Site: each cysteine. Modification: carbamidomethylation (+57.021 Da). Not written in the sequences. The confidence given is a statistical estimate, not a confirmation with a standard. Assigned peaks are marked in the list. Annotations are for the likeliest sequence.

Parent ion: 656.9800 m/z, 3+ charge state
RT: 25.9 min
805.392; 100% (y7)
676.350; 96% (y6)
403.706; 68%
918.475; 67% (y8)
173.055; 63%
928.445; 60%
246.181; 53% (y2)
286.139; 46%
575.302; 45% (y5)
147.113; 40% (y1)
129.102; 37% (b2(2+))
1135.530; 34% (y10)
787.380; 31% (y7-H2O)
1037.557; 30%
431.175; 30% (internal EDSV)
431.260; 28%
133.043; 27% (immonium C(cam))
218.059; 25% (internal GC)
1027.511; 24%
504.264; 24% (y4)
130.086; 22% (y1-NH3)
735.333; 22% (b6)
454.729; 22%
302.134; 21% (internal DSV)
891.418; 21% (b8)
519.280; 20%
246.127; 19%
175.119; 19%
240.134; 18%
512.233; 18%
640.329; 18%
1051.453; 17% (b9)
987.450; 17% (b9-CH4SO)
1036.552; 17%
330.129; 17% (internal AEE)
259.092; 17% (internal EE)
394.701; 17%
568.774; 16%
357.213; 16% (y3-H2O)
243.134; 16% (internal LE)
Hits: {"KKM[+15.9949]EDSVGCLETAEEVK": "99%"}
Chemical formula: C80H137N21O32S2
Matched intensity: 61%
Cleavages seen: 11 of 16
Taxon: Homo sapiens
Measured neutral mass: 1967.918 Da
Order not fixed by the main ion series: M3-S6

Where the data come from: Biological source: Homo sapiens. Experimental condition: clinical group: histologically normal; time: fetal; material: testis; extract: basic reversed-phase peptide fractionation; method: basic reversed-phase fractionation, LTQ Orbitrap Elite; fraction: 06. Digested with trypsin. The experiment used HCD for fragmentation.